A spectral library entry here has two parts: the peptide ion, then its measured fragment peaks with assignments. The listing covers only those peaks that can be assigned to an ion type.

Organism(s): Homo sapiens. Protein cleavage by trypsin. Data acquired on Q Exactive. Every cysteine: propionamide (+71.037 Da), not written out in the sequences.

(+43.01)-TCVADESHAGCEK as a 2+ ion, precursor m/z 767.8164
```text
72.08|100% "V immonium"
74.06|28% "T immonium"
84.08|25% "K-NH3 immonium"
110.07|12% "H immonium"
129.10|36% "y(1)-H2O"
130.09|12% "y(1)-NH3"
145.06|9% "b(1)"
147.11|36% "y(1)"
258.14|26% "y(2)-H2O"
276.15|17% "y(2)"
301.10|64% "b(2)-H2O"
319.11|30% "b(2)"
418.17|9% "b(3)"
507.22|20% "y(4)"
578.26|23% "y(5)"
715.31|12% "y(6)"
802.35|8% "y(7)"
1046.41|8% "y(9)"
1117.44|23% "y(10)"
1216.52|18% "y(11)"
1390.57|28% "y(12)"
```
Probability: 90%

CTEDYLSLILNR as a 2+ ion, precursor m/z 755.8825
```text
74.06|7% "T immonium"
84.04|7% "E-H2O immonium"
86.10|100% "L/I immonium"
87.06|4% "N immonium"
102.06|8% "E immonium"
136.08|35% "Y immonium"
147.06|43% "a(1)"
173.13|20% "internal-LS-CO"
175.12|19% "y(1)"
199.18|4% "internal-LI-CO"
200.14|4% "internal-LN-CO"
201.12|16% "internal-LS"
227.17|5% "internal-LI"
228.13|15% "internal-LN"
245.08|5% "internal-ED"
248.11|27% "a(2)"
258.09|11% "b(2)-H2O"
276.10|19% "b(2)"
289.16|14% "y(2)"
387.13|13% "b(3)-H2O"
402.25|30% "y(3)"
405.14|7% "b(3)"
515.33|20% "y(4)"
520.17|11% "b(4)"
628.41|11% "y(5)"
715.44|29% "y(6)"
828.53|16% "y(7)"
```
Probability: 99%

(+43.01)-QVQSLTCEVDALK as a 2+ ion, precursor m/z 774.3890
```text
72.08|33% "V immonium"
84.04|18% "E-H2O immonium"
84.08|10% "K-NH3 immonium"
86.10|66% "L/I immonium"
101.07|20% "Q immonium"
102.05|4% "E immonium"
129.10|16% "y(1)-H2O"
130.09|11% "y(1)-NH3"
144.08|24% "a(1)"
147.11|24% "y(1)"
172.07|100% "b(1)"
173.13|3% "internal-SL-CO"
183.11|4% "internal-SL-H2O"
198.09|4% "internal-QS-H2O"
200.14|6% "internal-VQ-CO"
201.12|4% "internal-SL"
216.10|5% "internal-QS"
228.13|13% "internal-VQ"
254.11|7% "b(2)-NH3"
260.20|8% "y(2)"
271.14|26% "b(2)"
315.17|4% "internal-VQS"
331.23|7% "y(3)"
382.17|4% "b(3)-NH3"
399.20|4% "b(3)"
446.26|9% "y(4)"
468.22|9% "b(4)-H2O"
469.20|3% "b(4)-NH3"
486.23|3% "b(4)"
545.33|4% "y(5)"
674.37|4% "y(6)"
848.42|4% "y(7)"
949.46|5% "y(8)"
```
Probability: 90%